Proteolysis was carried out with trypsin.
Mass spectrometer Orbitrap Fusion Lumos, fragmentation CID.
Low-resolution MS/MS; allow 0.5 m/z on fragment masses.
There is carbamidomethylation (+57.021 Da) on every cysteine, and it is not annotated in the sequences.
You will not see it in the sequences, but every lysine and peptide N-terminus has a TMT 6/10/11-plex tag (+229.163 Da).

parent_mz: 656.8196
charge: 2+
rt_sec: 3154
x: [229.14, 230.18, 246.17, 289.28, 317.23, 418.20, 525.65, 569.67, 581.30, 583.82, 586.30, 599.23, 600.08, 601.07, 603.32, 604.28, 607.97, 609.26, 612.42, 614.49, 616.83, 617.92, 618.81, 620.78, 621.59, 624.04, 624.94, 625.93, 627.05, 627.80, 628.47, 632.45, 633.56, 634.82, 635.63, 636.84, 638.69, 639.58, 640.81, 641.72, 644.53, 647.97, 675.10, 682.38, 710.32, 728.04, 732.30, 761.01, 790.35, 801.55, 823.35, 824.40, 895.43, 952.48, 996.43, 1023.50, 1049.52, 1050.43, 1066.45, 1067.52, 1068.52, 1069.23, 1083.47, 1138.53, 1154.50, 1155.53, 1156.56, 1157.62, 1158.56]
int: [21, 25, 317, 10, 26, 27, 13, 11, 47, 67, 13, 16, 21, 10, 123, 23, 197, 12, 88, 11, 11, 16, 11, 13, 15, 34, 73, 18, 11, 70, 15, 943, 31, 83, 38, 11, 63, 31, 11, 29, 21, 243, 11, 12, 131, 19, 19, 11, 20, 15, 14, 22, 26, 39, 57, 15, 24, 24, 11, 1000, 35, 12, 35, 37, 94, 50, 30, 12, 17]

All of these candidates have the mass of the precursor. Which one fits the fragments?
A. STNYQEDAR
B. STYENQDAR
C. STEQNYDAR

STYENQDAR, option B. The b and y ion matches total 10 for A, 13 for B and 10 for C.

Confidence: 99%
Assigned peaks: {"y2": 246.17, "y5": 603.32, "y7": 895.43, "y8": 996.43, "b1": 317.23, "b2": 418.20, "b3": 581.30, "b4": 710.32, "b5": 824.40, "b6": 952.48, "b7": 1067.52, "b8": 1138.53, "y2-17": 229.14, "b7-18": 1049.52, "b7-17": 1050.43, "precursor-18^2+": 647.97, "y5 isotope": 604.28, "b7 isotope": 1068.52}